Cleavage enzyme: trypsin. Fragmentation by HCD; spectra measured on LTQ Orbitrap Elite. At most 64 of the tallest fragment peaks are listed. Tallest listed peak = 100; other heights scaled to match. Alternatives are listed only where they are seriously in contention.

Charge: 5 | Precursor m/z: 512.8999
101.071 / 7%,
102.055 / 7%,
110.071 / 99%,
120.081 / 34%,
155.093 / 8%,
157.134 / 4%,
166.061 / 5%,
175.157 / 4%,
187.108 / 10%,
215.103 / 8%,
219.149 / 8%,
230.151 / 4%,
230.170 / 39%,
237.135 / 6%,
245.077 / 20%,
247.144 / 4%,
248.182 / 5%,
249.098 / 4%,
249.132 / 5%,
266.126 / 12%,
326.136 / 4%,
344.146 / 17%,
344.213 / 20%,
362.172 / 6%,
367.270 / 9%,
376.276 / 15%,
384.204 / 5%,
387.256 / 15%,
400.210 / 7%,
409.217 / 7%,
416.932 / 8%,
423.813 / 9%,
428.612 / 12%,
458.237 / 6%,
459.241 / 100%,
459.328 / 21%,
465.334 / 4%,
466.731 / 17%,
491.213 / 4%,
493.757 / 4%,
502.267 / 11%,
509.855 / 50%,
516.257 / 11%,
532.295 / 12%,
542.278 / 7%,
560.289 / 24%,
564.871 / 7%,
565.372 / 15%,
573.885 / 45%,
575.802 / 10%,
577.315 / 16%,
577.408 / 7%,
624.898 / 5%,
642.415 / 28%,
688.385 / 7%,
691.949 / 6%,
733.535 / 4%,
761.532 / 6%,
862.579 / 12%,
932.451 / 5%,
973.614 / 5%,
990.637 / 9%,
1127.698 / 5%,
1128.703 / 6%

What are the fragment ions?
376.276 → y1
733.535 → y2
367.270 → y2^2+
423.813 → y3^2+
459.328 → y4^2+
509.855 → y5^2+
573.885 → y6^2+
642.415 → y7^2+
428.612 → y7^3+
691.949 → y8^2+
688.385 → b4
409.217 → b5^2+
932.451 → b6
466.731 → b6^2+
565.372 → y6-17^2+
400.210 → b5-18^2+
187.108 → internal-DV-28
215.103 → internal-DV
219.149 → internal-VF-28
237.135 → internal-VH
245.077 → internal-ED
247.144 → internal-VF
266.126 → internal-HQ
326.136 → internal-EDV-18
344.146 → internal-EDV
362.172 → internal-DVF
384.204 → internal-FVH
491.213 → internal-EDVF
101.071 → imm(Q)
102.055 → imm(E)
110.071 → imm(H)
120.081 → imm(F)
230.170 → tag ion

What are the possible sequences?
NDTK[TMT6plex]EDVFVHQTAIK[TMT6plex]K[TMT6plex], firm, 99%